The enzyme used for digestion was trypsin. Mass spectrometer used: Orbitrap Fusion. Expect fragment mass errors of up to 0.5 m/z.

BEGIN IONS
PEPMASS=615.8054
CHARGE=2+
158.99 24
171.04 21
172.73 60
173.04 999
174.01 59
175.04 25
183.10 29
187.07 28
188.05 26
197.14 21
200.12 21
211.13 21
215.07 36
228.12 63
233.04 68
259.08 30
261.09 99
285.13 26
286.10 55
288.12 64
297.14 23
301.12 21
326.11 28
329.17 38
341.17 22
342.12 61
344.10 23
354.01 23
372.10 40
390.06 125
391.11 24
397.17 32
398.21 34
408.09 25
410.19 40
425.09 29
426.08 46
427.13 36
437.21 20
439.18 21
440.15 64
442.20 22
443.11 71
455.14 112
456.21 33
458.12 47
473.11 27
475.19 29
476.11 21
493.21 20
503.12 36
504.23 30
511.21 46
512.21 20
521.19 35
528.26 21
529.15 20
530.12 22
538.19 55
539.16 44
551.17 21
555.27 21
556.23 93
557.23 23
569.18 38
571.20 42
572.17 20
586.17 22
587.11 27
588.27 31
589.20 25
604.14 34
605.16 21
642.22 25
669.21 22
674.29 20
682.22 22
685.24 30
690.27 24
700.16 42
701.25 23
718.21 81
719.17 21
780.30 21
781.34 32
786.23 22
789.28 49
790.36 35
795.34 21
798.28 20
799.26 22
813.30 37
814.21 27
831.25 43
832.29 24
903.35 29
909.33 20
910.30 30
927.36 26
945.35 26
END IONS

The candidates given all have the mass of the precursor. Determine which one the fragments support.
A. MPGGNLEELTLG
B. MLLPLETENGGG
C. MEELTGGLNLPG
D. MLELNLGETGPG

The answer is MEELTGGLNLPG, option C. Matched ions (b and y): 2 for A, 3 for B, 9 for C and 1 for D.

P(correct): 99%
Peak identities:
173.04,y2
390.06,b3
261.09,b2
718.21,b7
233.04,a2
286.10,y3
831.25,b8
372.10,b3-H2O
813.30,b8-H2O
503.12,b4
604.14,b5
475.19,a4
927.36,b9-H2O
945.35,b9
391.11,b3+i
832.29,b8+i
586.17,b5-H2O
719.17,b7+i